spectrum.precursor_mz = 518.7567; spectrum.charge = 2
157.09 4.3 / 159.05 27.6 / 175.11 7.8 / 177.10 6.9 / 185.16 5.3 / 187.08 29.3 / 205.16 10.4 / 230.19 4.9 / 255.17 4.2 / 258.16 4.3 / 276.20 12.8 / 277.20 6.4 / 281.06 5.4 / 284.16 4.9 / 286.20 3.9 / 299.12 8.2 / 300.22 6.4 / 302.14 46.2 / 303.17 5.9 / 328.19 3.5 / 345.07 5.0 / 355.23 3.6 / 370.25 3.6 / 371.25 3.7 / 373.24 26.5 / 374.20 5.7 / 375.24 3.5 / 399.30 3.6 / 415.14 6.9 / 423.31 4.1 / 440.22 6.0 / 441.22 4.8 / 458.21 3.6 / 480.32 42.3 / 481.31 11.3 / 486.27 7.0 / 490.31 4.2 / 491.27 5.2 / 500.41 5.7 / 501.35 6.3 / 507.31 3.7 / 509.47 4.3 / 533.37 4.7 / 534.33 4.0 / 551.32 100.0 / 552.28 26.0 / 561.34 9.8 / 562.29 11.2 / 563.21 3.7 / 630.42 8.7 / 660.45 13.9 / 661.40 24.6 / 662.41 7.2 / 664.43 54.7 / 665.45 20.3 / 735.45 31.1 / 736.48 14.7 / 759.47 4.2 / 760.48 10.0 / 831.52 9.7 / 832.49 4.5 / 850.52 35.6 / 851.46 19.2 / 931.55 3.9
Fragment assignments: 175.11 -> y1, 423.31 -> y3, 480.32 -> y4, 551.32 -> y5, 276.20 -> y5^2, 664.43 -> y6, 735.45 -> y7, 850.52 -> y8, 187.08 -> b2, 302.14 -> b3, 373.24 -> b4, 486.27 -> b5, 157.09 -> y1-H2O, 533.37 -> y5-H2O, 284.16 -> b3-H2O, 355.23 -> b4-H2O, 159.05 -> a2, 374.20 -> b4 isotope, 481.31 -> y4 isotope, 552.28 -> y5 isotope, 665.45 -> y6 isotope, 736.48 -> y7 isotope, 851.46 -> y8 isotope
Candidate: DADALAGTFR
Match probability: 99%
Modified residues: none
Chemical formula: C44H69N13O16
Error: +0.3 ppm
Explained intensity: 67%
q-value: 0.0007
Measured neutral mass: 1035.499 Da
Residues the ladder does not order: D1-A2, T8-F9

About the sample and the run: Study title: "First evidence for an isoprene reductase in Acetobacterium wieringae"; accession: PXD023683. Experimental condition: organism: enrichment culture (Acetobacterium wieringae and Comamonas sp.); material: cells; medium: H2/bicarbonate minimal medium; treatment: no isoprene; time: 10 days. The proteins had been digested by trypsin. Instrument and fragmentation method: Orbitrap Fusion Lumos, HCD. Fragment masses are of low resolution, good to about 0.5 m/z.